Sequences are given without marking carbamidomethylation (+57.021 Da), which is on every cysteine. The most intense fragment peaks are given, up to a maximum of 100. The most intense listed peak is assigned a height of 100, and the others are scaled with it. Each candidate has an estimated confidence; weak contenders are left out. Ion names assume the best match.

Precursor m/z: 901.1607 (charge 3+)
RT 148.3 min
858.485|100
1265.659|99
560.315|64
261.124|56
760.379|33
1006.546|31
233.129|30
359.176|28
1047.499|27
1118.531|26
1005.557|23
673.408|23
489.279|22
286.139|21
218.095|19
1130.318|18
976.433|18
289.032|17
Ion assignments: 233.129: internal-PY-CO, 261.124: internal-PY, 286.139: internal-TSP, 489.279: y5+, 560.315: y6+, 673.408: y7+, 858.485: y9+, 1005.557: y10+, 1265.659: y12+
Ranked matches:
* GTSPVIALLVADIADPYFGQIASGVAR [low, 60%]

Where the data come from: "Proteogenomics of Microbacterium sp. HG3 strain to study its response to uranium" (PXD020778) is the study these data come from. The specimen is from Microbacterium sp. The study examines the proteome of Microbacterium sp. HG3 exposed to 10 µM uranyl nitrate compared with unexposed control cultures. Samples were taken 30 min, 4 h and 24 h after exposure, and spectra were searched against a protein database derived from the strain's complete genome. Proteins were separated by SDS-PAGE, gel bands were excised and digested with trypsin, and peptides were analysed by nanoLC-MS/MS with a 180-min gradient on a Q Exactive HF. The sample: strain: HG3. The peptides come from proteins digested with trypsin. Data were collected on Q Exactive HF.